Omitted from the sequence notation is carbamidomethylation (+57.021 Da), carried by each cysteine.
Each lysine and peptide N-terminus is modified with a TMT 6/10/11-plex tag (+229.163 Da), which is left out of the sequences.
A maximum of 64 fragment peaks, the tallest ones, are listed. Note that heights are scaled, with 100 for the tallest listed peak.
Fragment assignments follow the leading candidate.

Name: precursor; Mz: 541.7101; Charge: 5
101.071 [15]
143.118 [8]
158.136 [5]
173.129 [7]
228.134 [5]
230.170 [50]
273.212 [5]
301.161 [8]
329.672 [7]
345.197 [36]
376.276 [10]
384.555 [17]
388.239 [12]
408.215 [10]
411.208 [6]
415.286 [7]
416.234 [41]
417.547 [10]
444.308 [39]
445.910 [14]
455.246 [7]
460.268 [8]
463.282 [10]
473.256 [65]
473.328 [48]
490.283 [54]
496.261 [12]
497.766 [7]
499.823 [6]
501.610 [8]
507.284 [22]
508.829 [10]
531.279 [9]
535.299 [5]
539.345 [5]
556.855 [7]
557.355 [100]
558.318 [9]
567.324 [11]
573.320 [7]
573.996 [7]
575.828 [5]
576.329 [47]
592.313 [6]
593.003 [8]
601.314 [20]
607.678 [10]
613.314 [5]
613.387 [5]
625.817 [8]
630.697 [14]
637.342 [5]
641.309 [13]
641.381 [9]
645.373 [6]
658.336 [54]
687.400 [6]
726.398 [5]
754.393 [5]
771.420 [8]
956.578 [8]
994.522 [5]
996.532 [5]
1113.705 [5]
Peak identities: {"376.276": "y1", "473.328": "y2", "444.308": "y4++", "508.829": "y5++", "1113.705": "y6", "557.355": "y6++", "573.996": "y11+++", "607.678": "y12+++", "645.373": "y13+++", "345.197": "b1", "416.234": "b2", "473.256": "b3", "601.314": "b4", "658.336": "b5", "771.420": "b6", "499.823": "y5-H2O++", "455.246": "b3-H2O", "641.309": "b5-NH3", "754.393": "b6-NH3", "388.239": "a2", "573.320": "a4", "228.134": "VQ internal", "415.286": "GK internal", "641.381": "PEGK internal", "101.071": "imm. Q", "230.170": "cleaved tag"}
Rank 1: DAGQGLLTVQILDPEGKPK, carrying a calcium ion in place of two protons (+37.947 Da) at an undetermined site 90%

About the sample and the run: The specimen is from Mus musculus. The sample: strain: C57BL/6 background; material: tibialis anterior muscle; health: mixed: healthy and Duchenne muscular dystrophy models; time: 16 weeks of age; multiplexed genotypes: wild type, mdx, mdx52 (3 mice each); fraction: IEF fraction 48. Enzyme used for proteolysis: trypsin. How were the spectra acquired? On Q Exactive, using HCD.